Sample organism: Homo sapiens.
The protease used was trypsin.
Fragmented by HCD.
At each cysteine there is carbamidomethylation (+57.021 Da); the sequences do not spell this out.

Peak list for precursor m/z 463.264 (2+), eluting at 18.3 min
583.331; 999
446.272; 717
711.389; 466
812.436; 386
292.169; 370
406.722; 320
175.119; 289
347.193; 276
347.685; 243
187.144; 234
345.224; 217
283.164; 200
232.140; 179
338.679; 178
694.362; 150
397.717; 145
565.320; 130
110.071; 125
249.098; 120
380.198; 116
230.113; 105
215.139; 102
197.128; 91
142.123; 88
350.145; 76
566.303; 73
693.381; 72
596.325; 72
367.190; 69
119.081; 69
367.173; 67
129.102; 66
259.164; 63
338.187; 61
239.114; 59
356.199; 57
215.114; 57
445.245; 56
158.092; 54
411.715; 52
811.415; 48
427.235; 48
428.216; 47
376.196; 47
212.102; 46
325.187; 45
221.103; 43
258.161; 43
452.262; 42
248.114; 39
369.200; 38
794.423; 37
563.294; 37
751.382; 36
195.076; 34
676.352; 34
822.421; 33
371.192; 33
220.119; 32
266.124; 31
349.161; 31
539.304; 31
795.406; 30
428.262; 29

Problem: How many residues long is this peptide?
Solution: Peptide length = 8 residues.

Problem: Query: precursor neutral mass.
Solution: Computed: 924.513 Da. Method: (m/z − 1.00728) × 2.

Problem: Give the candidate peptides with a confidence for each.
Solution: ITQHTLGR
How sure: 99%
Alternatives: n/a

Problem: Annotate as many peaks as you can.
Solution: 110.071 (imm(H)), 158.092 (y1-NH3+), 175.119 (y1+), 187.144 (a2+), 197.128 (b2-H2O+), 212.102 (int TQ-H2O), 215.114 (y2-NH3+), 215.139 (b2+), 221.103 (int HT-H2O), 230.113 (int TQ), 232.140 (y2+), 239.114 (int HT), 266.124 (int QH), 283.164 (y5-H2O++), 292.169 (y5++), 325.187 (b3-H2O+), 345.224 (y3+), 347.193 (y6-H2O++), 347.685 (y6-NH3++), 349.161 (int TQH-H2O), 356.199 (y6++), 367.173 (int TQH), 397.717 (y7-H2O++), 406.722 (y7++), 428.262 (y4-H2O+), 446.272 (y4+), 563.294 (b5-H2O+), 565.320 (y5-H2O+), 566.303 (y5-NH3+), 583.331 (y5+), 693.381 (y6-H2O+), 694.362 (y6-NH3+), 711.389 (y6+), 794.423 (y7-H2O+), 795.406 (y7-NH3+), 812.436 (y7+)

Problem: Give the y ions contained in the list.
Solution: y1, y2, y3, y4, y5, y6 and y7.

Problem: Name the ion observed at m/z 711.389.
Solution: m/z 711.389 is labelled y6+, which refers to the last 6 residues (QHTLGR), charge 1+.

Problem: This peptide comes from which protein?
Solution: Spatacsin (SPG11, Q96JI7), residues 1806 to 1813.